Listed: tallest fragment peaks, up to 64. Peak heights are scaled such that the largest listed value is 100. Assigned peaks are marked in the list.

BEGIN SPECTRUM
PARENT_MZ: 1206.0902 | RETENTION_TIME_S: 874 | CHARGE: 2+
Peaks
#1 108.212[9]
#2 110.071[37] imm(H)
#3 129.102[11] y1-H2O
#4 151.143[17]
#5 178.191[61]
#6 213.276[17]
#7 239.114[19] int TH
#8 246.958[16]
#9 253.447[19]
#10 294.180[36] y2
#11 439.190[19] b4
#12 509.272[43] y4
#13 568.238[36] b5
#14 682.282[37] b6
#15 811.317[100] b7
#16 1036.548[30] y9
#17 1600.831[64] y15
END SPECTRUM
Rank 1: AETHENEPGPLTVGDELLSQFK, 0.90
Molecular formula: C105H163N27O38; Calculated mass: 2410.1652 Da; Error: +0.3 ppm; Explained intensity: 76%; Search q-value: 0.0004; Measured neutral mass: 2410.166 Da; Order taken from the database: A1-H4, P8-V13, G14-L18, S19-Q20, F21-K22

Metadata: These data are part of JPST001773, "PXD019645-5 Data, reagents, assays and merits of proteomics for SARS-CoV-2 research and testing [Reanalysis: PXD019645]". Protein digestion was performed with trypsin. Note that the instrument was Orbitrap Fusion Lumos.